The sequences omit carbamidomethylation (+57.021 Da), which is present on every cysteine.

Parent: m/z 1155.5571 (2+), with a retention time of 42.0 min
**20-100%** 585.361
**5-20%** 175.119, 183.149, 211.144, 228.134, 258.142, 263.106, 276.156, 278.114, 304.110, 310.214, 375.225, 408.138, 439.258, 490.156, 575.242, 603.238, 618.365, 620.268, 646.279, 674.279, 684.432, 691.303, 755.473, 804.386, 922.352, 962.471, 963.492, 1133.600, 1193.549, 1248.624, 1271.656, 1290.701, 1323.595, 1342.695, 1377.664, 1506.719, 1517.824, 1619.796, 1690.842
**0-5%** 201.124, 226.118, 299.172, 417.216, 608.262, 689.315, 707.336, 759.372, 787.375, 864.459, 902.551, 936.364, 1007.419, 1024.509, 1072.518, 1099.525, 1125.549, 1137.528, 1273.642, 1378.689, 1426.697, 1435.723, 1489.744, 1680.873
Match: GGDYNLAIEEDCAFAVPIVEK
Assignment confidence: 90%
Also possible: -
Mods: only the fixed ones
Chemical formula: C102H156N24O35S
Calculated mass: 2309.0886 Da
Precursor mass error: +4.8 ppm
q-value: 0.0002
Labelled peaks:
ion	m/z
y2	276.156
y3	375.225
y5	585.361
y6	684.432
y7	755.473
y8	902.551
y10	1133.600
y11	1248.624
y12	1377.664
y13	1506.719
y14	1619.796
y15	1690.842
b6	620.268
b7	691.303
b8	804.386
y2-18	258.142
b5-17	490.156
b6-17	603.238
b7-17	674.279
b8-17	787.375
int. PI-28	183.149
int. PI	211.144
int. NL	228.134
int. YN	278.114
int. NLA	299.172
int. VPI	310.214
int. PIVE	439.258

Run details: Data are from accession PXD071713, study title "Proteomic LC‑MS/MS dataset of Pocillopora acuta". Species sampled: Pocillopora acuta. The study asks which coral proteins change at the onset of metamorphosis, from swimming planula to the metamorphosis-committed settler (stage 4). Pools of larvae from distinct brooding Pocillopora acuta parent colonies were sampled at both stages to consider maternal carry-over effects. Conditions of this sample: material: whole larvae (pool of 10); time: stage 4 settler. The proteins were cleaved with trypsin. Fragmentation by HCD; spectra measured on Q Exactive HF.